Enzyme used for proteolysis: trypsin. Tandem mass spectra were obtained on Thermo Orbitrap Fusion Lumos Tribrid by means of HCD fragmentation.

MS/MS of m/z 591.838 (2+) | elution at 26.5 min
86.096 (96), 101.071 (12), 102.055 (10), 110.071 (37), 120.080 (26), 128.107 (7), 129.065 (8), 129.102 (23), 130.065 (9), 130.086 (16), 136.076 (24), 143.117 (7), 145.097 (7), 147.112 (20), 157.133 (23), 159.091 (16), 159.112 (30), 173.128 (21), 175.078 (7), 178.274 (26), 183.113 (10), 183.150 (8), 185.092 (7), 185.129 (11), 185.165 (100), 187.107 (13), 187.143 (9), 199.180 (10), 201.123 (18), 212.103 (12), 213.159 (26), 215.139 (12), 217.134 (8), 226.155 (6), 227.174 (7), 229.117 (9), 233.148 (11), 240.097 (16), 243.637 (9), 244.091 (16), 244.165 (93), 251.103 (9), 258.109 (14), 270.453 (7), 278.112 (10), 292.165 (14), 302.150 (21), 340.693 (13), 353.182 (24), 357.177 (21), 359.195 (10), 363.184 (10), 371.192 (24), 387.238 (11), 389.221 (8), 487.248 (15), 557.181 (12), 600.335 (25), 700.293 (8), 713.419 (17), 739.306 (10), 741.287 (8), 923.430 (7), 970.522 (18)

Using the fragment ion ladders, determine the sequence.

The precursor m/z of 591.838 at charge 2+ translates to a neutral mass of 1181.661 Da.

From a start of water plus a proton (19.018), the y ions read from the C-terminal end:
y1 147.112: +128.094 = K
y2 244.165: +97.053 = P
y3 359.195: +115.030 = D
y4 487.248: +128.053 = Q
y5 600.335: +113.087 = L/I
y6 713.419: +113.084 = L/I
y8 970.522: +257.103 = a gap that fits A + W, or C(+57.02) + P, or E + Q (order open)
What is left from the last y ion to MH+: 212.15 = a gap that fits L/I + V (order open)

Partial sequence: {212.15}{257.103}LLQDPK. Leu and Ile weigh the same, so both are written L.

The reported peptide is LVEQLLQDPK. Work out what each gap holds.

Gap 212.15 -> LV (212.152)
Gap 257.103 -> EQ (257.101)
Total: 1181.666 Da calculated, 1181.661 Da from the precursor.

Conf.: very strong
Matched peaks: L/I immonium 86.10 | Q immonium 101.07 | E immonium 102.06 | y1-H2O 129.10 | y1-NH3 130.09 | y1 147.11 | a2 185.17 | b2 213.16 | y2-H2O 226.16 | y2 244.17 | int EQL-H2O 353.18 | int VEQ 357.18 | y3 359.20 | int EQL 371.19 | y4 487.25 | y5 600.34 | y6 713.42 | y8 970.52